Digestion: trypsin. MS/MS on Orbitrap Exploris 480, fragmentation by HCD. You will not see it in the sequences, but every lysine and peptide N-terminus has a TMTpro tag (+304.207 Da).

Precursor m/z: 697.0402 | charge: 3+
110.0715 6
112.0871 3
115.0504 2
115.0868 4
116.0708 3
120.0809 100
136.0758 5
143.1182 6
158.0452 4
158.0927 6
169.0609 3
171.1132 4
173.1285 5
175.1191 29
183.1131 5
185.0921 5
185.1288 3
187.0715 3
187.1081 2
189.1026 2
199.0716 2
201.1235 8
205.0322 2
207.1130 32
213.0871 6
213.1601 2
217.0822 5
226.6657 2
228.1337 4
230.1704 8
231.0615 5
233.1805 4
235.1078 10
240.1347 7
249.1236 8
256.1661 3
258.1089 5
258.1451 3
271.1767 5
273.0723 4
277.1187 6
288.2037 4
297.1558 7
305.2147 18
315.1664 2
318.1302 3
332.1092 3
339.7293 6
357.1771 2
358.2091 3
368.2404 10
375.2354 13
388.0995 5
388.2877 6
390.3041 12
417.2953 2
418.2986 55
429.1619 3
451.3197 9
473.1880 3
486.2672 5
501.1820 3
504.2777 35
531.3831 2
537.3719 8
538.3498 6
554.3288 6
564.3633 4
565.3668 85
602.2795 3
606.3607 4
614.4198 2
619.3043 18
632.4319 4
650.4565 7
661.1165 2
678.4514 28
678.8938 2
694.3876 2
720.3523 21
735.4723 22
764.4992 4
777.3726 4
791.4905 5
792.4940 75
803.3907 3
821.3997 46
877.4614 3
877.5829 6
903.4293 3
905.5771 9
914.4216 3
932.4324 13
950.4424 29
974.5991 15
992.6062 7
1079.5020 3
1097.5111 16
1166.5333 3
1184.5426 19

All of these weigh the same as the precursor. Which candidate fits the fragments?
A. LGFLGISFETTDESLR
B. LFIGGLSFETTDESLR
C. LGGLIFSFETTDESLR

Option B: LFIGGLSFETTDESLR. The b and y ion matches total 15 for A, 17 for B and 13 for C.

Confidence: 0.99
Peak assignments: 175.12 -> y1+; 288.20 -> y2+; 375.24 -> y3+; 504.28 -> y4+; 619.30 -> y5+; 720.35 -> y6+; 821.40 -> y7+; 950.44 -> y8+; 1097.51 -> y9+; 1184.54 -> y10+; 418.30 -> b1+; 565.37 -> b2+; 678.45 -> b3+; 735.47 -> b4+; 792.49 -> b5+; 905.58 -> b6+; 992.61 -> b7+; 158.09 -> y1-NH3+; 271.18 -> y2-NH3+; 358.21 -> y3-NH3+; 486.27 -> y4-H2O+; 602.28 -> y5-NH3+; 803.39 -> y7-H2O+; 932.43 -> y8-H2O+; 1079.50 -> y9-H2O+; 1166.53 -> y10-H2O+; 974.60 -> b7-H2O+; 390.30 -> a1+; 537.37 -> a2+; 650.46 -> a3+; 764.50 -> a5+; 877.58 -> a6+; 115.05 -> GG internal; 143.12 -> IG-CO internal; 171.11 -> IG internal; 173.13 -> LS-CO internal; 183.11 -> LS-H2O internal; 199.07 -> TD-H2O internal; 201.12 -> LS internal; 207.11 -> SF-CO internal; 217.08 -> TD internal; 228.13 -> IGG internal; 235.11 -> SF internal; 240.13 -> GLS-H2O internal; 249.12 -> FE-CO internal; 258.15 -> GLS internal; 277.12 -> FE internal; 315.17 -> GGLS internal; 318.13 -> TTD internal; 332.11 -> DES internal; 112.09 -> imm R-NH3; 120.08 -> imm F; 305.21 -> intact tag